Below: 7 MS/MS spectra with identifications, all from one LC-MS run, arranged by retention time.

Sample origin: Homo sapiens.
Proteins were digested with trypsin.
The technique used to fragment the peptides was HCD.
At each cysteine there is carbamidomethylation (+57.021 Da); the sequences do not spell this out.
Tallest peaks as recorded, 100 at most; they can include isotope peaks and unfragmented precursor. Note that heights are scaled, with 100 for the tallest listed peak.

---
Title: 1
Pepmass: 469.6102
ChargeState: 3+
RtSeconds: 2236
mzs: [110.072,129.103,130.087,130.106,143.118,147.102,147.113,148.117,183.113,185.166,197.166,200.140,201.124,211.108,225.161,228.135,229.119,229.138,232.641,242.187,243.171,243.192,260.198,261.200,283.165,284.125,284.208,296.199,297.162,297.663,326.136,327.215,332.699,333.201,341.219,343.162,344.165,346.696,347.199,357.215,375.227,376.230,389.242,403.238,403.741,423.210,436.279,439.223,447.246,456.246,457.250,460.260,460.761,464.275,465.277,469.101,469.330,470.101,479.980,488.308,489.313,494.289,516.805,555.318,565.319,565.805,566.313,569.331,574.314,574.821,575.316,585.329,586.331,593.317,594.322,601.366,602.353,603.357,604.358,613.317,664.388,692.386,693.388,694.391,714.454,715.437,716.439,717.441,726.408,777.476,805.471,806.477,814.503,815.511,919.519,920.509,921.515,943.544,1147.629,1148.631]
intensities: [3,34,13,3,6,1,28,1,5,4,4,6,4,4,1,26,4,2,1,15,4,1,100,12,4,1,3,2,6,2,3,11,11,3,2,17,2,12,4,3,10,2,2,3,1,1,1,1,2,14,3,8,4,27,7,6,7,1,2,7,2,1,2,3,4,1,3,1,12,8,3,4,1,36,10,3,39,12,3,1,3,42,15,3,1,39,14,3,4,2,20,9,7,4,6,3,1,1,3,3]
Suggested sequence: GIRHEVININ(+0.98)LK (0.99)
Share of listed intensity explained: 89%
Bond coverage: 9 of 11
Neutral mass: 1405.809 Da
Interpreted peaks: 260.198 (y2); 692.386 (b6); 602.353 (y5); 715.437 (y6); 593.317 (b5); 129.103 (y1-H2O); 147.113 (y1); 464.275 (b4); 228.135 (int. IN); 805.471 (b7); 343.162 (int. NIN(+0.98)); 242.187 (y2-H2O); 693.388 (b6 iso1); 716.439 (y6 iso1); 456.246 (int. EVIN); 130.087 (y1-NH3); 261.200 (y2 iso1); 574.314 (b10²⁺); 603.357 (y5 iso1); 346.696 (b6²⁺); 327.215 (b3); 594.322 (b5 iso1); 375.227 (y3); 806.477 (b7 iso1); 460.260 (b8²⁺); 574.821 (b10²⁺ iso1); 814.503 (y7); 465.277 (b4 iso1); 488.308 (y4); 200.140 (int. IN-CO); 919.519 (b8); 297.162 (b5²⁺); 143.118 (a2); 243.171 (y2-NH3); 815.511 (y7 iso1); 229.119 (int. EV); 211.108 (int. EV-H2O); 347.199 (b6²⁺ iso1); 201.124 (int. EV-CO); 585.329 (y5-NH3); 565.319 (a5); 460.761 (b8²⁺ iso1); 130.106 (y1-H2O iso1); 457.250 (int. EVIN iso1); 717.441 (y6 iso2); 357.215 (y3-H2O); 694.391 (b6 iso2); 1147.629 (b10); 664.388 (a6); 403.238 (b7²⁺); 110.072 (imm H); 604.358 (y5 iso2); 1148.631 (b10 iso1); 489.313 (y4 iso1); 516.805 (b9²⁺); 777.476 (a7); 447.246 (b4-NH3); 229.138 (int. IN iso1); 376.230 (y3 iso1); 341.219 (int. INI); 344.165 (int. NIN(+0.98) iso1); 297.663 (b5²⁺ iso1); 403.741 (b7²⁺ iso1); 243.192 (y2-H2O iso1); 586.331 (y5-NH3 iso1); 565.805 (b10-NH3²⁺); 232.641 (b4²⁺); 423.210 (int. RHE); 148.117 (y1 iso1); 436.279 (a4); 943.544 (y8)

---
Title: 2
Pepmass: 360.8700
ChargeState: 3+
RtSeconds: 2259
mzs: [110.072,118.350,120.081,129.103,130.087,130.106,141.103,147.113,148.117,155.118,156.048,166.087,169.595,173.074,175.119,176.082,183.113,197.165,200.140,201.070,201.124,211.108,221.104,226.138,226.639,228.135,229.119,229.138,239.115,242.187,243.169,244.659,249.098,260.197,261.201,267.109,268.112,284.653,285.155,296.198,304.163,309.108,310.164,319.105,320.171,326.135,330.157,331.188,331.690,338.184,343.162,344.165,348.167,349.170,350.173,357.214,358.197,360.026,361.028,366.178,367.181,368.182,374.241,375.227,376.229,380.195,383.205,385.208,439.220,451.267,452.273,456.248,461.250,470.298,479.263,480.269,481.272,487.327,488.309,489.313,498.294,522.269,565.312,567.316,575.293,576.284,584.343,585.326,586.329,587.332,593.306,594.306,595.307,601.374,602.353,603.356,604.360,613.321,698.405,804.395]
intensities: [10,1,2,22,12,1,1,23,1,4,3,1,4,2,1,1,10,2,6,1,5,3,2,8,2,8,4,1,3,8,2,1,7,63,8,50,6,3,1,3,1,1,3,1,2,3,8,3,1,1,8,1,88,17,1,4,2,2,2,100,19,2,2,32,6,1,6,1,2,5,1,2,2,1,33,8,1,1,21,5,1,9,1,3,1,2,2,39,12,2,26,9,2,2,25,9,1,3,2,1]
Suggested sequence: HEVININ(+0.98)LK (0.90)
Share of listed intensity explained: 87%
Bond coverage: 7 of 8
Neutral mass: 1079.588 Da
Interpreted peaks: 366.178 (b3); 348.167 (b3-H2O); 260.197 (y2); 267.109 (b2); 585.326 (y5-NH3); 479.263 (b4); 375.227 (y3); 593.306 (b5); 602.353 (y5); 147.113 (y1); 129.103 (y1-H2O); 488.309 (y4); 367.181 (b3 iso1); 349.170 (b3-H2O iso1); 130.087 (y1-NH3); 586.329 (y5-NH3 iso1); 110.072 (imm H); 594.306 (b5 iso1); 603.356 (y5 iso1); 343.162 (int. NIN(+0.98)); 228.135 (int. IN); 261.201 (y2 iso1); 480.269 (b4 iso1); 242.187 (y2-H2O); 249.098 (b2-H2O); 200.140 (int. IN-CO); 268.112 (b2 iso1); 376.229 (y3 iso1); 201.124 (int. EV-CO); 489.313 (y4 iso1); 451.267 (a4); 229.119 (int. EV); 357.214 (y3-H2O); 239.115 (a2); 211.108 (int. EV-H2O); 368.182 (b3 iso2); 358.197 (y3-NH3); 587.332 (y5-NH3 iso2); 243.169 (y2-NH3); 461.250 (b4-H2O); 698.405 (y6-NH3); 456.248 (int. EVIN); 576.284 (b5-NH3); 595.307 (b5 iso2); 604.360 (y5 iso2); 565.312 (a5); 350.173 (b3-H2O iso2); 575.293 (b5-H2O); 130.106 (y1-H2O iso1); 804.395 (b7-NH3); 148.117 (y1 iso1); 344.165 (int. NIN(+0.98) iso1); 481.272 (b4 iso2); 452.273 (a4 iso1); 470.298 (y4-H2O); 244.659 (y4²⁺); 229.138 (int. IN iso1); 338.184 (a3)

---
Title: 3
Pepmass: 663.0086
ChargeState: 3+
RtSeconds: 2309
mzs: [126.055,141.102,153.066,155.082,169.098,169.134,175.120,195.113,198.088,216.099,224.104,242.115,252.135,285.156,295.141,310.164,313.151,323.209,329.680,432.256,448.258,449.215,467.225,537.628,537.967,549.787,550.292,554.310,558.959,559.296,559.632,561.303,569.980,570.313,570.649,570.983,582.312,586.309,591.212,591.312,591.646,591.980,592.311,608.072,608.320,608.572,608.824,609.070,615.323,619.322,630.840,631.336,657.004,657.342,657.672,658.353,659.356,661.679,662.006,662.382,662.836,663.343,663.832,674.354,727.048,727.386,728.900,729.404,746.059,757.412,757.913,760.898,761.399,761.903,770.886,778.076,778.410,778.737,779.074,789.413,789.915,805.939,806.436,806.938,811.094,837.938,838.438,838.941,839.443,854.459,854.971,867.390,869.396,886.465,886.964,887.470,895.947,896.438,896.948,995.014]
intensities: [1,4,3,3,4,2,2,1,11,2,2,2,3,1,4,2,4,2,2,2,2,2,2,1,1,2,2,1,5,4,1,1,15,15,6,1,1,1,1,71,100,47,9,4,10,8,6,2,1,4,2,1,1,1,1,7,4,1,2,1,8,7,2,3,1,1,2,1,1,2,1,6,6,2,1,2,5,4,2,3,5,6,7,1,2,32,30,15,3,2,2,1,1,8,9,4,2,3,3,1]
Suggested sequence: GSAPPGPVPEGSIRIYSM(+15.99)R (0.90)
Share of listed intensity explained: 70%
Bond coverage: 7 of 18
Neutral mass: 1986.004 Da
Interpreted peaks: 591.646 (y16³⁺ iso1); 591.312 (y16³⁺); 591.980 (y16³⁺ iso2); 837.938 (y15²⁺); 838.438 (y15²⁺ iso1); 838.941 (y15²⁺ iso2); 198.088 (b3-H2O); 592.311 (y16³⁺ iso3); 886.964 (y16²⁺ iso1); 886.465 (y16²⁺); 806.436 (y15-CH4SO²⁺ iso1); 805.939 (y15-CH4SO²⁺); 761.399 (y13²⁺ iso1); 760.898 (y13²⁺); 789.915 (b16²⁺); 313.151 (b4); 295.141 (b4-H2O); 887.470 (y16²⁺ iso2); 153.066 (y2-NH3²⁺); 789.413 (y14²⁺); 252.135 (int. PPG); 839.443 (y15²⁺ iso3); 757.412 (y14-CH4SO²⁺); 549.787 (y9²⁺); 728.900 (y13-CH4SO²⁺); 467.225 (b6); 761.903 (y13²⁺ iso2); 175.120 (y1); 854.459 (y16-CH4SO²⁺); 448.258 (int. PPGPV); 550.292 (y9²⁺ iso1); 449.215 (b6-H2O); 216.099 (b3); 806.938 (y15-CH4SO²⁺ iso2); 757.913 (y14-CH4SO²⁺ iso1); 729.404 (y13-CH4SO²⁺ iso1); 657.342 (precursor-NH3³⁺); 657.672 (precursor-NH3³⁺ iso1); 285.156 (a4); 657.004 (precursor-H2O³⁺)

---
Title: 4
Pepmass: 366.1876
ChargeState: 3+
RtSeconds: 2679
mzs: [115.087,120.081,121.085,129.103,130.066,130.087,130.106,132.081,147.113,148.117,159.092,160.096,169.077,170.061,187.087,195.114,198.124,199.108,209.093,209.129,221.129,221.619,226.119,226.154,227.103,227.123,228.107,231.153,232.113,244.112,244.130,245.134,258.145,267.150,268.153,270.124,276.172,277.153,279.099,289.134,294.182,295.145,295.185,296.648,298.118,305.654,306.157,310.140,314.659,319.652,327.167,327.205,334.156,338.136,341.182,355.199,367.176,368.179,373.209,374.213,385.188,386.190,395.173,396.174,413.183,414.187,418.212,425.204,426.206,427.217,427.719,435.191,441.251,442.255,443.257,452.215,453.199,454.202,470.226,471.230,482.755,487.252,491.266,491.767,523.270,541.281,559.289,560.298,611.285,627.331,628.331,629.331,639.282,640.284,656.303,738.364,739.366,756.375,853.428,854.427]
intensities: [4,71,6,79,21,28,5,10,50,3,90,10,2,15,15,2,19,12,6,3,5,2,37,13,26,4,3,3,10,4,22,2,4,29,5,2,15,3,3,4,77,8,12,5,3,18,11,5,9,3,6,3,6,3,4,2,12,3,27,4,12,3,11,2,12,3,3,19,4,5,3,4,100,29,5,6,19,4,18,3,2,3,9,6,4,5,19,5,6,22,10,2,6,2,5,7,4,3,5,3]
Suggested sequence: N(+0.98)KPEWFFK (0.99)
Share of listed intensity explained: 76%
Bond coverage: 7 of 7
Neutral mass: 1095.541 Da
Interpreted peaks: 441.251 (y3); 159.092 (imm W); 129.103 (y1-H2O); 294.182 (y2); 120.081 (imm F); 147.113 (y1); 226.119 (b2-H2O); 267.150 (int. FF-CO); 442.255 (y3 iso1); 130.087 (y1-NH3); 227.103 (b2-NH3); 244.130 (b2); 627.331 (y4); 453.199 (b4-NH3); 470.226 (b4); 305.654 (y4-NH3²⁺); 276.172 (y2-H2O); 226.154 (int. KP); 295.185 (y2 iso1); 413.183 (int. PEW); 395.173 (int. PEW-H2O); 306.157 (y4-NH3²⁺ iso1); 628.331 (y4 iso1); 160.096 (imm W iso1); 491.266 (y7²⁺); 295.145 (int. FF); 738.364 (y5-H2O); 491.767 (y7²⁺ iso1); 334.156 (int. WF); 452.215 (b4-H2O); 121.085 (imm F iso1); 639.282 (b5-NH3); 853.428 (y6); 221.129 (y3²⁺); 656.303 (b5); 427.217 (y6²⁺); 130.106 (y1-H2O iso1); 268.153 (int. FF-CO iso1); 443.257 (y3 iso2); 541.281 (int. KPEW); 454.202 (b4-NH3 iso1); 739.366 (y5-H2O iso1); 227.123 (b2-H2O iso1); 341.182 (b3); 471.230 (b4 iso1); 148.117 (y1 iso1); 854.427 (y6 iso1); 756.375 (y5); 277.153 (y2-NH3); 414.187 (int. PEW iso1); 319.652 (b5-H2O²⁺); 228.107 (b2-NH3 iso1); 418.212 (y6-H2O²⁺); 427.719 (y6²⁺ iso1); 245.134 (b2 iso1); 629.331 (y4 iso2); 355.199 (int. KPE); 396.174 (int. PEW-H2O iso1); 640.284 (b5-NH3 iso1); 482.755 (y7-NH3²⁺)

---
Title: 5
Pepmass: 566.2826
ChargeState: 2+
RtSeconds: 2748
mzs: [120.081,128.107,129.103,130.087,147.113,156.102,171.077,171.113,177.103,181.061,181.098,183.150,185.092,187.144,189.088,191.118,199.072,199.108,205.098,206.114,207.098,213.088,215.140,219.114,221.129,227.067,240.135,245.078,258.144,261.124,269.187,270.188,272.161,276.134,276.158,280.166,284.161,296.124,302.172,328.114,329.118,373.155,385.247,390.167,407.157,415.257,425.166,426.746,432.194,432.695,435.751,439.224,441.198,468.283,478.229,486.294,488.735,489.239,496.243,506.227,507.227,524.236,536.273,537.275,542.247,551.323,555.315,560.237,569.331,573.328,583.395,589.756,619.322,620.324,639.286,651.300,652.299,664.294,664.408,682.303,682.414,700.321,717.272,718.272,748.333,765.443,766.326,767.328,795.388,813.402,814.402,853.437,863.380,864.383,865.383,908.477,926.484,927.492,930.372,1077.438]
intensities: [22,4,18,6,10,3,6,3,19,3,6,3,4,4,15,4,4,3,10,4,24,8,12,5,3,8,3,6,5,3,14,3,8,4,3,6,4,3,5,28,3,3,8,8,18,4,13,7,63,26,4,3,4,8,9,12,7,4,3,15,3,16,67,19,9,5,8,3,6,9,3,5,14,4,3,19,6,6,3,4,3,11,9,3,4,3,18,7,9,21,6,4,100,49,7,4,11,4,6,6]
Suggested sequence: (+42.01)-LLPDDPYEK (0.99)
Share of listed intensity explained: 52%
Bond coverage: 8 of 8
Neutral mass: 1130.551 Da
Interpreted peaks: 863.380 (y7); 536.273 (y4); 432.194 (y7²⁺); 864.383 (y7 iso1); 328.114 (int. PDD); 432.695 (y7²⁺ iso1); 651.300 (y5); 537.275 (y4 iso1); 766.326 (y6); 129.103 (y1-H2O); 269.187 (b2); 425.166 (int. PDDP); 147.113 (y1); 717.272 (int. PDDPYE); 390.167 (int. PYE); 767.328 (y6 iso1); 488.735 (y8²⁺); 865.383 (y7 iso2); 130.087 (y1-NH3); 652.299 (y5 iso1); 258.144 (y2-H2O); 128.107 (a1); 441.198 (int. LPDD); 489.239 (y8²⁺ iso1); 718.272 (int. PDDPYE iso1); 156.102 (b1); 276.158 (y2); 329.118 (int. PDD iso1); 270.188 (b2 iso1); 439.224 (y3)

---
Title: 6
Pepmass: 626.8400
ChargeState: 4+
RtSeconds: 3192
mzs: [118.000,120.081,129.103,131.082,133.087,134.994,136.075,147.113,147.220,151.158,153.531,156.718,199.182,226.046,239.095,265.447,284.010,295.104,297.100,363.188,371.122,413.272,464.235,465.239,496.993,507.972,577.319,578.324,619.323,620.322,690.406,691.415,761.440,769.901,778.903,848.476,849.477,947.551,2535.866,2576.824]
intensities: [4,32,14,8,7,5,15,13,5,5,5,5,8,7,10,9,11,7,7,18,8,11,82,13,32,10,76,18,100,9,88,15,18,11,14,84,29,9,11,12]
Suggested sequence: (+42.01)-LKLWMAAMKEDPTVSALLTSEK (0.90)
Share of listed intensity explained: 55%
Bond coverage: 7 of 21
Neutral mass: 2503.331 Da
Interpreted peaks: 690.406 (y6); 848.476 (y8); 464.235 (y4); 577.319 (y5); 849.477 (y8 iso1); 578.324 (y5 iso1); 363.188 (y3); 761.440 (y7); 691.415 (y6 iso1); 129.103 (y1-H2O); 465.239 (y4 iso1); 147.113 (y1)

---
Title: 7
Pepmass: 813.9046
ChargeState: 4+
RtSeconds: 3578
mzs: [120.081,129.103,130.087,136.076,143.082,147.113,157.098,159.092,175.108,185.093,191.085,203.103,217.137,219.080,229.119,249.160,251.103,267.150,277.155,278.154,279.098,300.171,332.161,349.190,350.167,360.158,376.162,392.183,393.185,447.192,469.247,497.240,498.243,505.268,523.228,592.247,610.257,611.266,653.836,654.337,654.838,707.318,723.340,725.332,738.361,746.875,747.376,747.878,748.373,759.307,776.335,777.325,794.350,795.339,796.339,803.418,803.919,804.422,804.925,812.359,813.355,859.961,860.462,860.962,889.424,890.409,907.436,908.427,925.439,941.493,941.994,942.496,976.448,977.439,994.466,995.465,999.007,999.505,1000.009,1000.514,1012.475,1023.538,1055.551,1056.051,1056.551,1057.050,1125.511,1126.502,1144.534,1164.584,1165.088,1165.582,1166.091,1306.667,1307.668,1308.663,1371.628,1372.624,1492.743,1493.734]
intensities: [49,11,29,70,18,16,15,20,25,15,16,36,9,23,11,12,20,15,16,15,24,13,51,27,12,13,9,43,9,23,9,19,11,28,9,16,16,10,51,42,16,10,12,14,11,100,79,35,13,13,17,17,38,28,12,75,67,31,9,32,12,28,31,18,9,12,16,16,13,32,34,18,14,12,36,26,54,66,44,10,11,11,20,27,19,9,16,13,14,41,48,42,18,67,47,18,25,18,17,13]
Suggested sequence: TTFFGGNSISMIDYLIWPWFERLEAMK (0.99)
Share of listed intensity explained: 87%
Bond coverage: 16 of 26
Neutral mass: 3251.589 Da
Interpreted peaks: 746.875 (y11²⁺); 747.376 (y11²⁺ iso1); 803.418 (y12²⁺); 136.076 (imm Y); 1306.667 (y10); 803.919 (y12²⁺ iso1); 999.505 (y15²⁺ iso1); 999.007 (y15²⁺); 332.161 (b3-H2O); 653.836 (y10²⁺); 120.081 (imm F); 1165.088 (y18²⁺ iso1); 1307.668 (y10 iso1); 1000.009 (y15²⁺ iso2); 392.183 (int. IDY); 654.337 (y10²⁺ iso1); 1165.582 (y18²⁺ iso2); 1164.584 (y18²⁺); 794.350 (b8-H2O); 203.103 (b2); 994.466 (b10-H2O); 747.878 (y11²⁺ iso2); 941.994 (y14²⁺ iso1); 941.493 (y14²⁺); 804.422 (y12²⁺ iso2); 860.462 (y13²⁺ iso1); 130.087 (y1-NH3); 859.961 (y13²⁺); 505.268 (int. IDYL); 795.339 (b8-NH3); 1056.051 (y16²⁺ iso1); 349.190 (y3); 995.465 (b10-H2O iso1); 175.108 (a2); 1371.628 (b13); 279.098 (int. DY); 447.192 (int. SMID); 219.080 (int. SM); 159.092 (imm W); 1055.551 (y16²⁺); 251.103 (int. DY-CO); 497.240 (b4); 1056.551 (y16²⁺ iso2); 1166.091 (y18²⁺ iso3); 1372.624 (b13 iso1); 860.962 (y13²⁺ iso2); 1308.663 (y10 iso2); 942.496 (y14²⁺ iso2); 1492.743 (y11); 277.155 (int. YL); 1125.511 (b11-H2O); 191.085 (int. SM-CO); 907.436 (b9-H2O); 654.838 (y10²⁺ iso2); 147.113 (y1); 185.093 (b2-H2O); 278.154 (y2); 725.332 (b7); 1493.734 (y11 iso1); 360.158 (int. MID); 748.373 (y11²⁺ iso3); 925.439 (b9); 300.171 (int. IW); 249.160 (int. YL-CO); 796.339 (b8-NH3 iso1); 229.119 (int. ID); 1023.538 (y8); 738.361 (y11-NH3²⁺); 498.243 (b4 iso1); 129.103 (y1-H2O); 1012.475 (b10); 1000.514 (y15²⁺ iso3); 707.318 (b7-H2O); 469.247 (a4); 376.162 (int. FGGN); 1057.050 (y16²⁺ iso3); 393.185 (int. IDY iso1); 804.925 (y12²⁺ iso3)